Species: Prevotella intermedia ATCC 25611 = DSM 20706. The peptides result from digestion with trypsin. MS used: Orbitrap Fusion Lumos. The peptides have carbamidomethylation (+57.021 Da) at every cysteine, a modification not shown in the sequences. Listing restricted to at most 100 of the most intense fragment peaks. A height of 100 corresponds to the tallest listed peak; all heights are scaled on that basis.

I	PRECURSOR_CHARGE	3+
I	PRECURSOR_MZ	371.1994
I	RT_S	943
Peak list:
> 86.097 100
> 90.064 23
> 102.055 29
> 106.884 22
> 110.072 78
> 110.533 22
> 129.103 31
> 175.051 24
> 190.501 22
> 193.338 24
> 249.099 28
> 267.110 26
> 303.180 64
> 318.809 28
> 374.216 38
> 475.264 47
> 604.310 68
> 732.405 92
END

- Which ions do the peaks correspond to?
  86.097 (imm L/I); 102.055 (imm E); 110.072 (imm H); 249.099 (internal EH-H2O); 267.110 (internal EH); 303.180 (y3); 374.216 (y4); 475.264 (y5); 604.310 (y6); 732.405 (y7)

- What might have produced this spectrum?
  LEHKETAAGR
Probability: 0.99

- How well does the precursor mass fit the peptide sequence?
  That is an error of -1.6 ppm, since the calculated m/z is 371.2000.